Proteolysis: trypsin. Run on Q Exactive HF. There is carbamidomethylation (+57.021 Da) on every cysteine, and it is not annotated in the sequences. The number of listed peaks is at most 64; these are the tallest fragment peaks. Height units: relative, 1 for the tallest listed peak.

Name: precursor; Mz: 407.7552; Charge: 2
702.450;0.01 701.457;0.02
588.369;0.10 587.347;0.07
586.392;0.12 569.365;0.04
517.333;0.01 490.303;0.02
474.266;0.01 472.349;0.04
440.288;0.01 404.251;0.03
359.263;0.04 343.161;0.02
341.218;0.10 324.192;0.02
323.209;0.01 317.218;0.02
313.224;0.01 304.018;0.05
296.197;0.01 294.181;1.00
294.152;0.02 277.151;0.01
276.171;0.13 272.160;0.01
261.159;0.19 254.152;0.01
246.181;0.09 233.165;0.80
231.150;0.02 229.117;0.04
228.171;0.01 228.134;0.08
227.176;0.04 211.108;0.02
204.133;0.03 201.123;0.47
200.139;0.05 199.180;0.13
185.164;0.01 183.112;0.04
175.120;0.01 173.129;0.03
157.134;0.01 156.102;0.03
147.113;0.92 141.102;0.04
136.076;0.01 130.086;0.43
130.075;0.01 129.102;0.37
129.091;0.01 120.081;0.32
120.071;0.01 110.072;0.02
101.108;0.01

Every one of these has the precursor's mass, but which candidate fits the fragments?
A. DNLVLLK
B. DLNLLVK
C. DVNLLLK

(B)
Tally of matched b and y ions: 3 for A, 7 for B and 1 for C.

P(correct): 99%
Fragment assignments: 147.113 [y1], 201.123 [a2], 130.086 [y1-NH3], 129.102 [y1-H2O], 586.392 [y5], 341.218 [internal-LNL], 246.181 [y2], 229.117 [b2], 472.349 [y4], 569.365 [y5-NH3], 359.263 [y3], 343.161 [b3], 211.108 [b2-H2O], 228.171 [y2-H2O], 440.288 [internal-NLLV], 101.108 [imm. K]
Likely co-fragmented peptide: LLALSLGK (2+, m/z 407.77): 204.133 [y2], 227.176 [b2], 317.218 [y3], 404.251 [y4], 517.333 [y5], 588.369 [y6], 701.457 [y7]